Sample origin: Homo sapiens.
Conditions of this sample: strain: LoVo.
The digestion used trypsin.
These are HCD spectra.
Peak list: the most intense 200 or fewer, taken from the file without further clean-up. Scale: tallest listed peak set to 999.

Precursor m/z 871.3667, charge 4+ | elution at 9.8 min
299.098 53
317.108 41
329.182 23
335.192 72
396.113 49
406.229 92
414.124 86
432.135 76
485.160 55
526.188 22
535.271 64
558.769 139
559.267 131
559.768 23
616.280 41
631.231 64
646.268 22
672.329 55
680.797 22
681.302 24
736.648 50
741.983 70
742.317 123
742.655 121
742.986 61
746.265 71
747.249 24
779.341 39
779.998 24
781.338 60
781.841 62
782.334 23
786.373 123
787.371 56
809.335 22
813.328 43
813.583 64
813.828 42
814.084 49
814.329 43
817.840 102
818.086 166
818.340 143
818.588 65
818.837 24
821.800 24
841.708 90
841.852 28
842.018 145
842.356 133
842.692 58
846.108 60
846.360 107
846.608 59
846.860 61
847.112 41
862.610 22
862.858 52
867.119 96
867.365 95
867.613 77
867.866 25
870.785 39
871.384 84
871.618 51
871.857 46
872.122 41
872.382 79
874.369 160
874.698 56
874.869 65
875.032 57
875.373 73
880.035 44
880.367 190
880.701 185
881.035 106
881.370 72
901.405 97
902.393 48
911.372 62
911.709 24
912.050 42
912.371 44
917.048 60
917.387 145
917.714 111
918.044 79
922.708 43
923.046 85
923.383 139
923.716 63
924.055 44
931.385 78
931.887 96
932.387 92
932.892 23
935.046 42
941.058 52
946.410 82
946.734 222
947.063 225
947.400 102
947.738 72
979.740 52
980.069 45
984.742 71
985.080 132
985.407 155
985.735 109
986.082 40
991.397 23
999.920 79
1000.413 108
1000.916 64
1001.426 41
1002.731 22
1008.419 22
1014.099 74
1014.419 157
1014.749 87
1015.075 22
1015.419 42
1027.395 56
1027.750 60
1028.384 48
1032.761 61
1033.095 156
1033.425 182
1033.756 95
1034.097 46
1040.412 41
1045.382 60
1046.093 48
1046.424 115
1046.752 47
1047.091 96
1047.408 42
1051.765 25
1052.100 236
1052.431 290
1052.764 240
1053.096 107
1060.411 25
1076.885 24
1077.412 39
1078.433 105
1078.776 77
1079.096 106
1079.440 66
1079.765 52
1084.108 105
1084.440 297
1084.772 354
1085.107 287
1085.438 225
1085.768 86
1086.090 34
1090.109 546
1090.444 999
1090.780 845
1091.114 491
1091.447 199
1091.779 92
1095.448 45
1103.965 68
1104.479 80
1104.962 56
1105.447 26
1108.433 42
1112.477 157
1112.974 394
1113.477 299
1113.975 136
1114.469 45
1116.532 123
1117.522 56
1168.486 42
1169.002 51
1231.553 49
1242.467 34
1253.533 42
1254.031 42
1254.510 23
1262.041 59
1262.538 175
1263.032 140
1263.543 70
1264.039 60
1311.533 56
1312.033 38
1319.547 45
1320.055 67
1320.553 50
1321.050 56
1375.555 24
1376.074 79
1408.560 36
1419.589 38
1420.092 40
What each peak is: 335.192: y3, 406.229: y4, 535.271: y5, 672.329: y6, 786.373: y7, 901.405: y8, 1116.532: y10, 558.769: y10^2, 1231.553: y11, 616.280: y11^2, 680.797: y12^2, 781.338: y14^2, 874.369: y16^2, 1000.413: y18^2, 1112.974: y20^2, 742.317: y20^3, 1262.538: y23^2, 842.018: y23^3, 880.367: y24^3, 923.046: y25^3, 1419.589: y26^2, 946.734: y26^3, 1014.099: y28^3, 1033.095: y29^3, 1052.100: y30^3, 1090.109: y31^3, 817.840: y31^4, 846.108: y32^4, 329.182: b3, 1079.096: b31^3, 991.397: y18-H2O^2, 1103.965: y20-H2O^2, 1168.486: y21-NH3^2, 1253.533: y23-H2O^2, 1311.533: y24-NH3^2, 1375.555: y25-NH3^2, 867.119: prec-NH3^4, 317.108: GGSD internal, 559.267: y10^2 M+1, 559.768: y10^2 M+2, 681.302: y12^2 M+1, 742.655: y20^3 M+1, 742.986: y20^3 M+2, 781.841: y14^2 M+1, 787.371: y7 M+1, 818.086: y31^4 M+1, 818.340: y31^4 M+2, 818.588: y31^4 M+3, 842.356: y23^3 M+1, 842.692: y23^3 M+2, 846.360: y32^4 M+1, 846.608: y32^4 M+2, 846.860: y32^4 M+3, 867.365: prec-NH3^4 M+1, 867.613: prec-NH3^4 M+2, 867.866: prec-NH3^4 M+3, 874.869: y16^2 M+1, 875.373: y16^2 M+2, 880.701: y24^3 M+1, 881.035: y24^3 M+2, 881.370: y24^3 M+3, 923.383: y25^3 M+1, 923.716: y25^3 M+2, 924.055: y25^3 M+3, 947.063: y26^3 M+1, 947.400: y26^3 M+2, 947.738: y26^3 M+3, 1000.916: y18^2 M+1, 1001.426: y18^2 M+2, 1033.425: y29^3 M+1, 1033.756: y29^3 M+2, 1034.097: y29^3 M+3, 1052.431: y30^3 M+1, 1052.764: y30^3 M+2, 1053.096: y30^3 M+3, 1090.444: y31^3 M+1, 1090.780: y31^3 M+2, 1091.114: y31^3 M+3, 1113.477: y20^2 M+1, 1113.975: y20^2 M+2, 1114.469: y20^2 M+3, 1254.031: y23-H2O^2 M+1, 1263.032: y23^2 M+1, 1263.543: y23^2 M+2, 1264.039: y23^2 M+3, 1312.033: y24-NH3^2 M+1, 1420.092: y26^2 M+1
Assignment: TLNGGSDAQDGNQPQHN[Deamidated]GESNEDSKDNHEASTK (35%); or TLNGGSDAQ[Deamidated]DGNQPQHNGESNEDSKDNHEASTK (25%); or TLN[Deamidated]GGSDAQDGNQPQHNGESNEDSKDNHEASTK (10%); or TLNGGSDAQDGN[Deamidated]QPQHNGESNEDSKDNHEASTK (10%)
These differ only in where the modification sits.
Source protein: PC4 and SFRS1-interacting protein (PSIP1, O75475)
Protein's organism: Homo sapiens
Precursor neutral mass: 3481.438 Da